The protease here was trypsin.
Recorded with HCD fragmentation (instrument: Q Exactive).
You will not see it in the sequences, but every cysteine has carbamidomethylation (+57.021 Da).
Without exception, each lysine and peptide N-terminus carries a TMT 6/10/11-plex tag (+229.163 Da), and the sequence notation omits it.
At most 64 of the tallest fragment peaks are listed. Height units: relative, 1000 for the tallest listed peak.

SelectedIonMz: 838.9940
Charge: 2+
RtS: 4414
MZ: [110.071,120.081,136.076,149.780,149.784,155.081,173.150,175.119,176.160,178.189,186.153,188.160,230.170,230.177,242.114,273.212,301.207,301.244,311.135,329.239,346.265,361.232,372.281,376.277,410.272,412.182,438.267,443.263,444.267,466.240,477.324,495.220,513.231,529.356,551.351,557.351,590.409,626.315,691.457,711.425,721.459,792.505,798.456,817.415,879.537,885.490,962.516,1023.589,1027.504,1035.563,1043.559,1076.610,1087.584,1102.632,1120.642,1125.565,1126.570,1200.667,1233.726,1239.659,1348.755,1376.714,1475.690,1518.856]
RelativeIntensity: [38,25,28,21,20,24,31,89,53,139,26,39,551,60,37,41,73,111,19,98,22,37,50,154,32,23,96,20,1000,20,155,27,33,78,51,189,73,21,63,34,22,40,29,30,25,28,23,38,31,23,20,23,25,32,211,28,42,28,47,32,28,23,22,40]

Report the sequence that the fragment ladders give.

Taking the precursor at m/z 838.9940 with its charge of 2+, we get a neutral mass of 1675.973 Da.

y ladder as read from the C-terminus, with water plus a proton (19.018) as the base:
y1 376.277: +357.259 = K(+229.16)
y2 477.324: +101.047 = T
y3 590.409: +113.085 = L/I
y4 691.457: +101.048 = T
y5 792.505: +101.048 = T
y6 879.537: +87.032 = S
y8 1023.589: +144.052 = possibly G + S (order not shown)
y9 1120.642: +97.053 = P
y10 1233.726: +113.084 = L/I
y11 1348.755: +115.029 = D
Last y -> MH+ (whole peptide): 328.23 = V with the terminal +229.16

Reading the b ions from the N-terminus, with a proton (1.007) as the start:
b1 329.239: +328.232 = V with the terminal +229.16
b2 444.267: +115.028 = D
b3 557.351: +113.084 = L/I
b5 711.425: +154.074 = possibly G + P (order not shown)
b6 798.456: +87.031 = S
b7 885.490: +87.034 = S
b9 1087.584: +202.094 = possibly A + M, or T + T (order not shown)
b10 1200.667: +113.083 = L/I
(MH+ - H2O) less the final b ion: 458.30 = possibly K(+229.16) + T (order not shown)

Between the cleavages of b 711.425 and y 1023.589, by the precursor mass: 57.03 = G

For the matched peptide, VDLPGSSTTLTK, the calculated mass is 1675.976 Da. The ladders do not distinguish L from I.

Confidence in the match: 0.99
Peaks accounted for:
* 376.28 = y1
* 477.32 = y2
* 590.41 = y3
* 691.46 = y4
* 792.51 = y5
* 879.54 = y6
* 1023.59 = y8
* 1120.64 = y9
* 1233.73 = y10
* 1348.76 = y11
* 329.24 = b1
* 444.27 = b2
* 557.35 = b3
* 711.43 = b5
* 798.46 = b6
* 885.49 = b7
* 1087.58 = b9
* 1200.67 = b10
* 1102.63 = y9-H2O
* 301.24 = a1
* 529.36 = a3
* 155.08 = PG internal
* 242.11 = PGS internal
* 230.17 = intact tag